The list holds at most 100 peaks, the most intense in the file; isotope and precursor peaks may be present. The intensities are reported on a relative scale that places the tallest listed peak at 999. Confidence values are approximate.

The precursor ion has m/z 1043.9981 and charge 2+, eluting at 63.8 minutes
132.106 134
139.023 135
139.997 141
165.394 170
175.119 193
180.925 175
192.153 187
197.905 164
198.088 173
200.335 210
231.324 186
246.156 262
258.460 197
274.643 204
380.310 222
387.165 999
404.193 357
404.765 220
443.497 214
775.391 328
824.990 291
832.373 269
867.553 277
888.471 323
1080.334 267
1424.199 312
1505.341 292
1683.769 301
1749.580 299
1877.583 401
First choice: QFQFGNQTM[Oxidation]TLETGEIAR - 90%
Mods: oxidation on M9 | Monoisotopic mass: 2085.9790 Da | Share of listed intensity explained: 38% | Bond coverage: 5 of 17 | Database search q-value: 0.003 | Measured neutral mass: 2085.982 Da | Order not fixed by the main ion series: Q1-Q3, F4-T10, E12-I16
Fragment matches: 175.119 (y1), 246.156 (y2), 387.165 (b3-NH3), 404.193 (b3), 775.391 (y7), 832.373 (b7-H2O), 888.471 (y8), 1683.769 (y15)

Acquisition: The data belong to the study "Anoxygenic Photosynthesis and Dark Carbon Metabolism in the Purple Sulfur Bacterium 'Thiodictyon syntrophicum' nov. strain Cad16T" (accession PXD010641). Organism of origin: Candidatus Thiodictyon syntrophicum str. Cad16. Cleavage enzyme: trypsin. Tandem mass spectra were obtained on Q Exactive by means of HCD fragmentation.